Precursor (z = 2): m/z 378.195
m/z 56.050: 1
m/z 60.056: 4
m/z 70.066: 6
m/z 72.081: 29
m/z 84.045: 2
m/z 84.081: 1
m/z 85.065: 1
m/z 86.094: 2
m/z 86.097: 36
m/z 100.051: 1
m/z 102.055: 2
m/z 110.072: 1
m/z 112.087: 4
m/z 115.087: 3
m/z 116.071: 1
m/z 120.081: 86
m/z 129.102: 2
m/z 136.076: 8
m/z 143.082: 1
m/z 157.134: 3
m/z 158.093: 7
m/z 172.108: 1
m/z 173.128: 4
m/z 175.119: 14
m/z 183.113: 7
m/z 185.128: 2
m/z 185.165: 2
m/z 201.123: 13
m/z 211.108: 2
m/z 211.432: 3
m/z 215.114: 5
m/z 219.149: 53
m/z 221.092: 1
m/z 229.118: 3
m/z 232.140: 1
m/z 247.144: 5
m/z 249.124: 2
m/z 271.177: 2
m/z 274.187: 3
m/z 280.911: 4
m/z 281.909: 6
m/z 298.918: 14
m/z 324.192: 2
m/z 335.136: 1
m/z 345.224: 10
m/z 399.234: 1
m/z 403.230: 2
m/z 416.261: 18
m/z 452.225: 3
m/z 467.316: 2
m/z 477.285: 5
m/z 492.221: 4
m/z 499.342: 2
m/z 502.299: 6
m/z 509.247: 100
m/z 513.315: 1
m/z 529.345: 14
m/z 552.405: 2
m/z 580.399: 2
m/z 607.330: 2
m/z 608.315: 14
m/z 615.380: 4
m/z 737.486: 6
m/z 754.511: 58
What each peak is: y(1) 175.119, y(2) 232.140, y(4) 452.225, y(5) 509.247, y(6) 608.315, b(2) 247.144, y(1)-NH3 158.093, y(2)-NH3 215.114, y(5)-NH3 492.221, a(2) 219.149, int(GY) 221.092, int(GGYG) 335.136, Imm-V 72.081, Imm-R-NH3 112.087, Imm-F 120.081, Imm-Y 136.076
First choice: FVGGYGR
P(correct): 0.98
Alternative assignments: nothing close
Calculated monoisotopic mass: 754.3762 Da
Matched intensity: 55%
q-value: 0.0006
Source protein: Uncharacterized protein (NVIE_027290, A0A060HPE4)
Protein positions: 210-216
Observed mass: 754.375 Da
Cleavage: one end was not made by the enzyme
Order not fixed by the main ion series: G4-Y5

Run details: Sample origin: Nitrososphaera viennensis EN76. The sample: strain: EN76; material: membrane fraction; medium: freshwater medium with ammonium chloride and pyruvate; setting: continuous bioreactor culture; extract: n-dodecyl-beta-D-maltoside solubilised membrane proteins, gel bands. Proteins were subjected to digestion with trypsin. Acquired on Q Exactive HF. Note that fragments of known charge are reported as if singly charged.